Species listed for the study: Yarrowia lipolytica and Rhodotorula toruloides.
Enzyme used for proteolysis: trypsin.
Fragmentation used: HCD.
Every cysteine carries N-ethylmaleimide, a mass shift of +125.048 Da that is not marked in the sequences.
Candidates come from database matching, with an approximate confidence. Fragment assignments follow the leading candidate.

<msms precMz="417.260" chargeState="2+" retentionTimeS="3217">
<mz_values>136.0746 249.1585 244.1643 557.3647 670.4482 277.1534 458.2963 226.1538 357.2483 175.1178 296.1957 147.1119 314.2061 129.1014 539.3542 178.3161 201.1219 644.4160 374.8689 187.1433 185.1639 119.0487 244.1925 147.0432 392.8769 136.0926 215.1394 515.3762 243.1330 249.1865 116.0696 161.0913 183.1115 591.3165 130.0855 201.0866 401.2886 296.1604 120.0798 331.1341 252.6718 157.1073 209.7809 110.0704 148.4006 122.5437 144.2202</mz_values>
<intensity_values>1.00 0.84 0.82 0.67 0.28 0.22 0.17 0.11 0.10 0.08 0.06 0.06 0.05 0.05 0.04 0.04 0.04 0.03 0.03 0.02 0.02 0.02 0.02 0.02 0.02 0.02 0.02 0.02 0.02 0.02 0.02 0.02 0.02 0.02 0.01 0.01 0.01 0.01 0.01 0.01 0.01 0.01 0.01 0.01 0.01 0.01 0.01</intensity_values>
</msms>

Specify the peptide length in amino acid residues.
Residue count: 7.

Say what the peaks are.
- 147.1119: y1 +K
- 244.1643: y2 +P
- 357.2483: y3 +L
- 458.2963: y4 +T
- 557.3647: y5 +V
- 670.4482: y6 +L
- 277.1534: b2 +YL
- 129.1014: y1-H2O
- 130.0855: y1-NH3
- 226.1538: y2-H2O
- 539.3542: y5-H2O
- 249.1585: a2
- 183.1115: int VT-H2O
- 187.1433: int TL-CO
- 201.1219: int VT
- 215.1394: int TL
- 296.1957: int LVT-H2O
- 314.2061: int LVT
- 136.0746: imm. Y

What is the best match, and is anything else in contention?
YLVTLPK
Probability correct: 99%
Alternative assignments: none in contention

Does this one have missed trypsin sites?
Zero.